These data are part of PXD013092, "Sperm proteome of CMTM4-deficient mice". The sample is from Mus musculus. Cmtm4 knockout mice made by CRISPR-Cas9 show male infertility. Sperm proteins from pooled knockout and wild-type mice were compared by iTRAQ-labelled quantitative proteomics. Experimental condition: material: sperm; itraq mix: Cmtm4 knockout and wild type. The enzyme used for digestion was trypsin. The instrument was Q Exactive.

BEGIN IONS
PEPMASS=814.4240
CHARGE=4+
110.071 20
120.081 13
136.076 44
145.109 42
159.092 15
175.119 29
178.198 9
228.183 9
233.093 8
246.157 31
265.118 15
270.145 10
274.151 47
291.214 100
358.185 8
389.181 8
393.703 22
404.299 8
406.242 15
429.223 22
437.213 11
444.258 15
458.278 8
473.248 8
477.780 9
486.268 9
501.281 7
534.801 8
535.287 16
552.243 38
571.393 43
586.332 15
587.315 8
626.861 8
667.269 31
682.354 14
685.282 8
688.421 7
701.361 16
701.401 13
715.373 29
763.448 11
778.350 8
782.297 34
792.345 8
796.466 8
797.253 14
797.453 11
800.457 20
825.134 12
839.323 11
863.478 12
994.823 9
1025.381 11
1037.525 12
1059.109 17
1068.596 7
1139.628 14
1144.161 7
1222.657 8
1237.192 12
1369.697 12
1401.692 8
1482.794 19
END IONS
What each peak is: 110.071 = immonium H, 120.081 = immonium F, 136.076 = immonium Y, 145.109 = tag ion, 246.157 = a1, 274.151 = b1, 291.214 = y1, 406.242 = y2, 437.213 = b2, 477.780 = y5++, 534.801 = y6++, 535.287 = y3, 552.243 = b3, 626.861 = y8++, 667.269 = b4, 682.354 = y4, 782.297 = b5, 800.457 = y11++, 825.134 = y19+++, 839.323 = b6, 863.478 = y20+++, 1025.381 = b8, 1059.109 = y15++, 1068.596 = y6, 1139.628 = y7, 1144.161 = y17++, 1237.192 = y19++
Candidate: [iTRAQ4plex]-EYDDN[Deamidated]GEGITIFRPLHLANK[iTRAQ4plex]FEDK[iTRAQ4plex] (0.99)
Mods: an iTRAQ 4-plex tag on the N-terminus, deamidation on N5, an iTRAQ 4-plex tag on K20 and an iTRAQ 4-plex tag on K24
Elemental formula: C138[13C]9H224N35[15N]3O45
Calculated monoisotopic mass: 3253.6621 Da
Matched intensity: 56%
Cleavages seen: 18 of 23
Protein: Protein disulfide-isomerase A3 (Pdia3, P27773)
Order not shown by the fragments: T10-R13, P14-H16